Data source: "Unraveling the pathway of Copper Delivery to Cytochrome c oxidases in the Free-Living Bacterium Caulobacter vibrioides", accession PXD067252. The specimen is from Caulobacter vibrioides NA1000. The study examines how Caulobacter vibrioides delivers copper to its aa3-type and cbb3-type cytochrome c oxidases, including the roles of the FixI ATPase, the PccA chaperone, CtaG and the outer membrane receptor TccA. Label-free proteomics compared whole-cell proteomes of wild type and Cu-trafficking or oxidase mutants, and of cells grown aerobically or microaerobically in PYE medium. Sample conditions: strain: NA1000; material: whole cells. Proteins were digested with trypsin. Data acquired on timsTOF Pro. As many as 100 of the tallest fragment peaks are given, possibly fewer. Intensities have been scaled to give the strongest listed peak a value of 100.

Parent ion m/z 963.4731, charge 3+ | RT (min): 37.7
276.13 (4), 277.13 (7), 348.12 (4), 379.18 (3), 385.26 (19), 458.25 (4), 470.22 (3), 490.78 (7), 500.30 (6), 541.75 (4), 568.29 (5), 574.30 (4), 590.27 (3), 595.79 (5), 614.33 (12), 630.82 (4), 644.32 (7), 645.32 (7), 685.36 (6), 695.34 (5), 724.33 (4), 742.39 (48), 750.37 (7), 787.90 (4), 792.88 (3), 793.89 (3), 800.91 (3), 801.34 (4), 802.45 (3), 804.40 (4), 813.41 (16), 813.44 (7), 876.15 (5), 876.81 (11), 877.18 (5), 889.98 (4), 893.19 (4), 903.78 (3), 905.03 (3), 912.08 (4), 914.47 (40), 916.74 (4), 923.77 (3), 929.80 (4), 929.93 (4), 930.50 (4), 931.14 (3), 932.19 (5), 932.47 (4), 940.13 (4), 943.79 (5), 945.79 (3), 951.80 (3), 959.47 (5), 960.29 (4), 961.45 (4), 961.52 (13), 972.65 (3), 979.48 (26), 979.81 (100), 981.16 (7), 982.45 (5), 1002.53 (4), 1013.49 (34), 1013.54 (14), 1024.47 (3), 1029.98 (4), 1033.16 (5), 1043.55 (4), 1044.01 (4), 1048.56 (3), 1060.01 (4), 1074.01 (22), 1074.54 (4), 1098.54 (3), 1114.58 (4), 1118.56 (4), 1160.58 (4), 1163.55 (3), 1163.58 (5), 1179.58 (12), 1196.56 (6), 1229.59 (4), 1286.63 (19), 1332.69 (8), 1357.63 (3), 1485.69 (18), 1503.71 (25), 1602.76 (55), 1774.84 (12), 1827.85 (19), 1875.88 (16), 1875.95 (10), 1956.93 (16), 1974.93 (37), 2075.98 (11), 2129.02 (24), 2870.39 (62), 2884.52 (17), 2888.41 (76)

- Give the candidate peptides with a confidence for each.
  #1 VDREGEDLVFQTNVGDTVTAGADNPIR (confidence 0.99)

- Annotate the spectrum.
  2888.41 (p); 1602.76 (b14); 742.39 (y7); 914.47 (y9); 1974.93 (b18); 1013.49 (b9); 979.48 (b18-NH3++); 1503.71 (b13); 2129.02 (b20-H2O); 1074.01 (b20++); 385.26 (y3); 1286.63 (y13); 1485.69 (b13-H2O); 1875.88 (b17); 1956.93 (b18-H2O); 813.41 (y8); 1013.54 (y10); 1774.84 (b16); 614.33 (y5); 2075.98 (b19); 1875.95 (y18); 750.37 (y15++); 685.36 (y6); 695.34 (b12++); 1029.98 (b19-NH3++); 801.34 (b7); 1160.58 (b10); 1114.58 (y11); 929.93 (b17-NH3++); 1229.59 (y12); 1357.63 (b26++); 792.88 (b14-H2O++); 800.91 (y16++)

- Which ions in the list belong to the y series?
  y3, y5, y6, y7, y8, y9, y10, y11, y12, y13, y15, y16 and y18.

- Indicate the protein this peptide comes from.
  DUF1285 domain-containing protein (CCNA_00411, A0A0H3C596), residues 99 to 125.

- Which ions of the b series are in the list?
  b7, b9, b10, b12, b13, b14, b16, b17, b18, b19, b20 and b26.